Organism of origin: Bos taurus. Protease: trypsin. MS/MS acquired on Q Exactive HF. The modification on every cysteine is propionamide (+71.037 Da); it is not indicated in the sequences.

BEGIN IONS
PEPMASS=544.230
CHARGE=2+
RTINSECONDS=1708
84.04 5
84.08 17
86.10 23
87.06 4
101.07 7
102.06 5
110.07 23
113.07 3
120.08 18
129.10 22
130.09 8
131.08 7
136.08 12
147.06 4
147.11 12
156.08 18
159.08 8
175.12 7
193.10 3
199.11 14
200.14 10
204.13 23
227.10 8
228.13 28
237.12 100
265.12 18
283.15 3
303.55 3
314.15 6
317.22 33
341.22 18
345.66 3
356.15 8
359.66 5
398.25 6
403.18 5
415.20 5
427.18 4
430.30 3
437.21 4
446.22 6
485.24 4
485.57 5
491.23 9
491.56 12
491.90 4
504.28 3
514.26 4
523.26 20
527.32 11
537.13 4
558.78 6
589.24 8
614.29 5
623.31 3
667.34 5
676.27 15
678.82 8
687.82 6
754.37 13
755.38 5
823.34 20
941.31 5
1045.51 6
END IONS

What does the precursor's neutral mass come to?
(m/z − 1.00728) × 2 = 1086.445 Da.

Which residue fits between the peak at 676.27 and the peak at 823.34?
Difference 147.07, in line with phenylalanine (F) (residue mass 147.07).

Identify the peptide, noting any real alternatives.
TYFSCTSAH
How sure: 0.99

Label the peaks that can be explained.
imm(H) = 110.07, imm(F) = 120.08, imm(Y) = 136.08, y1 = 156.08, a2 = 237.12, b2 = 265.12, y3 = 314.15, y4 = 415.20, y5 = 589.24, y6 = 676.27, y7 = 823.34

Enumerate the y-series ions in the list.
y1, y3, y4, y5, y6 and y7.

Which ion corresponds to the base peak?
m/z 237.12 corresponds to a2, i.e. the first 2 residues (TY), charge 1+, minus CO.

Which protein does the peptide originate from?
Succinate dehydrogenase [ubiquinone] flavoprotein subunit, mitochondrial (SDHA, P31039), residues 263 to 271.